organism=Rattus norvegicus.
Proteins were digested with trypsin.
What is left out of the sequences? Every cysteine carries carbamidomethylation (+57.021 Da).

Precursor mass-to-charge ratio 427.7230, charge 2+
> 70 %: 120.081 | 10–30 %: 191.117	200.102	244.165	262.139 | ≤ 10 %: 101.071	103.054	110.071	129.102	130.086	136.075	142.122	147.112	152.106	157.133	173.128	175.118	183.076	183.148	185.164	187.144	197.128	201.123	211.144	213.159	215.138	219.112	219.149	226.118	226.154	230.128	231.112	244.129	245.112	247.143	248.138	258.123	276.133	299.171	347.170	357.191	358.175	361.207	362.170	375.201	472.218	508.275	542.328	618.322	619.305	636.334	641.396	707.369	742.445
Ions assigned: 147.112 y1 +K, 262.139 y2 +D, 361.207 y3 +V, 508.275 y4 +F, 636.334 y5 +Q, 707.369 y6 +A, 219.112 b2 +FA, 347.170 b3 +Q, 129.102 y1-H2O, 130.086 y1-NH3, 244.129 y2-H2O, 245.112 y2-NH3, 618.322 y5-H2O, 619.305 y5-NH3, 191.117 a2, 200.102 internal-AQ, 219.149 internal-FV-CO, 247.143 internal-FV, 248.138 internal-QF-CO, 276.133 internal-QF, 362.170 internal-FVD, 375.201 internal-QFV, 101.071 Q immonium, 120.081 F immonium
Putative IDs: {"FAQFVDK": 0.99}
Formula: C41H59N9O11 | Precursor error: -2.3 ppm | Intensity explained: 76% | Bonds covered: 6 of 6 | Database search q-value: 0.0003 | Protein match: Albumin (Alb, P02770) | Cleavage: one end was not made by the enzyme | Stretches of unproven order: none